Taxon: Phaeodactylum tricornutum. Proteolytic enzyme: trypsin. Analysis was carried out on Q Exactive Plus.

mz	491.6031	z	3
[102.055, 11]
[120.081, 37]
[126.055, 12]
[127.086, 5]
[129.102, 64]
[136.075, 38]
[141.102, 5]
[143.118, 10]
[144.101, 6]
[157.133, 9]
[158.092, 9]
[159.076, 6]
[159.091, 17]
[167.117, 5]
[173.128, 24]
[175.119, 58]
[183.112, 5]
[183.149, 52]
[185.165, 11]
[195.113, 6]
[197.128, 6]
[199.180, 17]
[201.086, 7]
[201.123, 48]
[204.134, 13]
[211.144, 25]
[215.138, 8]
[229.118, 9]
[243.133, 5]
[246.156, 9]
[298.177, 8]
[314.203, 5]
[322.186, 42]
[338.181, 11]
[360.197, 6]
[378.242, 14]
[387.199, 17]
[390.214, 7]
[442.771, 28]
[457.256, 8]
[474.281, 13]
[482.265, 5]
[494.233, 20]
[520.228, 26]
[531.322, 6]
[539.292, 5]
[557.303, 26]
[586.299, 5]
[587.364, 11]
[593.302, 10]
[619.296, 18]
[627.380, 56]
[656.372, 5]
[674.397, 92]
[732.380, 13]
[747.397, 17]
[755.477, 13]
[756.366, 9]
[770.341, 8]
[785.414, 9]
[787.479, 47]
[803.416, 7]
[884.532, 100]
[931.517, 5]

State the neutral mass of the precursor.
A neutral mass of 1471.787 Da follows from (m/z − 1.00728) × 3.

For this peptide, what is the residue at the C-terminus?
Arginine, written R.

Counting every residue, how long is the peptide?
It has 13 residues.

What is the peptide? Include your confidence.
{"SLLEQVALVC(cam)QGR": "99%"}

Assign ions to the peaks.
immonium E = 102.055, y1-17 = 158.092, a2 = 173.128, y1 = 175.119, b2-18 = 183.112, b2 = 201.123, b3 = 314.203, y3 = 360.197, y10^3 = 387.199, y4 = 520.228, y5 = 619.296, y6 = 732.380, y7 = 803.416